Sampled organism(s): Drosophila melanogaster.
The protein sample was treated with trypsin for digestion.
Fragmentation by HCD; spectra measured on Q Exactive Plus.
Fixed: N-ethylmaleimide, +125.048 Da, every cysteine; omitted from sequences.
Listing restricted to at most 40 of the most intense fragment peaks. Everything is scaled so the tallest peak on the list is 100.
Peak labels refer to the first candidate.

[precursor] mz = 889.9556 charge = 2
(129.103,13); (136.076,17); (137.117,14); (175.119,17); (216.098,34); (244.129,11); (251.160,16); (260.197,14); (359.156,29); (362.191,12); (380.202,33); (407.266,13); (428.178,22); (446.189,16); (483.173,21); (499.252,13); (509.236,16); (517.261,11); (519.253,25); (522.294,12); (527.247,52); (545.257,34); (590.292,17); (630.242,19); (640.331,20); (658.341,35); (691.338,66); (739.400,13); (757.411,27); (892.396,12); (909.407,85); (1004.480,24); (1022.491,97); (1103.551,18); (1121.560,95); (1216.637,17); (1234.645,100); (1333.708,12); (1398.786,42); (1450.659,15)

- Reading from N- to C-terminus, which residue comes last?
  Arginine (R)

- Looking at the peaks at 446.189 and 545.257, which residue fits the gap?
  The match is valine (V): gap 99.068, residue mass 99.068.

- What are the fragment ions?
  - y1, 175.119
- y4, 519.253
- y5, 590.292
- y6, 691.338
- y7, 909.407
- y8, 1022.491
- y9, 1121.560
- y10, 1234.645
- y11, 1333.708
- b3, 244.129
- b4, 359.156
- b5, 446.189
- b6, 545.257
- b7, 658.341
- b8, 757.411
- y8-18, 1004.480
- y9-18, 1103.551
- y10-18, 1216.637
- b5-18, 428.178
- b6-18, 527.247
- b7-18, 640.331
- b8-18, 739.400
- a6, 517.261
- NT internal, 216.098

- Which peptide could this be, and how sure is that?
  SGVDSVIVLW[+31.9898]TANTER - fairly high

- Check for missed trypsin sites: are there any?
  No, none.

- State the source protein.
  Inositol-3-phosphate synthase (Inos, O97477), residues 221 to 236.

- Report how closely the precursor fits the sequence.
  The theoretical m/z is 889.9496, which gives an error of +6.7 ppm.